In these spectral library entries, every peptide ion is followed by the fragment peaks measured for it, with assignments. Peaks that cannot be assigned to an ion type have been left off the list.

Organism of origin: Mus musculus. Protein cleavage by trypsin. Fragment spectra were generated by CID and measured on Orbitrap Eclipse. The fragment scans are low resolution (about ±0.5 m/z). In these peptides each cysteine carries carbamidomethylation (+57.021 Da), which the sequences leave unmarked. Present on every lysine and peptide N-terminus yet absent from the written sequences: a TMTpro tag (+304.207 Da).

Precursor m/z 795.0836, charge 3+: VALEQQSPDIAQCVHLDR
403.27 203 y3
404.22 448 b1
475.19 345 b2
540.19 722 y4
541.19 172 y4 iso1
556.50 561 y9(2+) or y14(3+)
588.30 796 b3
589.40 216 b3 iso1
639.27 170 y5
662.36 609 y11(2+)
706.16 571 y12(2+)
717.23 622 b4
720.00 176 b11-18(2+)
827.33 231 b5-18
845.39 416 b5
846.32 222 b5 iso1
922.65 193 b14(2+)
927.42 266 y7
954.87 193 y16(2+)
973.50 453 b6
974.53 208 b6 iso1
990.90 404 b15(2+) or y17(2+)
998.40 540 y8
999.39 210 y8 iso1
1048.05 340 b16(2+)
1060.51 999 b7
1061.70 641 b7 iso1
1105.44 579 b17(2+)
1272.60 259 b9
1273.51 158 b9 iso1
1410.64 246 y12
1411.61 152 y12 iso1
Probability correct: 99%